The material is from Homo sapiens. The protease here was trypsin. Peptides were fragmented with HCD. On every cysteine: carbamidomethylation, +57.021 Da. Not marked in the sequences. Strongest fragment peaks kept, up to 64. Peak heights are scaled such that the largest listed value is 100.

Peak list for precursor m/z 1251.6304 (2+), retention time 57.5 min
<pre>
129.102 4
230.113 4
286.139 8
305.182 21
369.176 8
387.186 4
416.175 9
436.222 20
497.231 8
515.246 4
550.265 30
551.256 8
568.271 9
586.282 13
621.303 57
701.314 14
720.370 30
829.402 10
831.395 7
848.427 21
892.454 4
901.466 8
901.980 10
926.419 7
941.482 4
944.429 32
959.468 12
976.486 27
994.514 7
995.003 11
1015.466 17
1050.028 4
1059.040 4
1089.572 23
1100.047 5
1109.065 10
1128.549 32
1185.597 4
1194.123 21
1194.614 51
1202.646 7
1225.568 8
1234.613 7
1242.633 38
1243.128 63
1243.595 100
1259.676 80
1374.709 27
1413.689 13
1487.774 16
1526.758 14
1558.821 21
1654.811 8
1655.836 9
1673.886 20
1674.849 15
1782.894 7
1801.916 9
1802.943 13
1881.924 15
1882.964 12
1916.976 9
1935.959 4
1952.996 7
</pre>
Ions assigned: y3 (305.182); y4 (436.222); y5 (550.265); y6 (621.303); y7 (720.370); y8 (848.427); y9 (976.486); y10 (1089.572); y11 (1202.646); y12 (1259.676); y13 (1374.709); y14 (1487.774); y15 (1558.821); y17²⁺ (901.466); y18 (1916.976); y19²⁺ (994.514); y21²⁺ (1109.065); y23²⁺ (1194.123); b3 (286.139); b4 (387.186); b5 (515.246); b6 (586.282); b7 (701.314); b8 (829.402); b9 (944.429); b10 (1015.466); b11 (1128.549); b12 (1243.595); b14 (1413.689); b15 (1526.758); b16 (1654.811); b17 (1782.894); b18²⁺ (941.482); b19 (1952.996); y1-H2O (129.102); y8-NH3 (831.395); y9-NH3 (959.468); y16-H2O (1655.836); y20-NH3²⁺ (1050.028); y21-H2O²⁺ (1100.047); y23-NH3²⁺ (1185.597); b4-H2O (369.176); b5-H2O (497.231); b6-H2O (568.271); b9-H2O (926.419); b12-H2O (1225.568); b19-NH3 (1935.959); precursor-H2O²⁺ (1242.633); precursor-NH3²⁺ (1243.128); int TQ (230.113); int TQAD (416.175)
Candidate sequences:
- DGLTQADKDALDGLLQQVANMSAK: near certain
PTMs: none | Formula: C104H176N30O39S | Monoisotopic mass: 2501.2432 Da | Precursor error: +1.2 ppm | Protein: RNA polymerase II elongation factor ELL (ELL, P55199)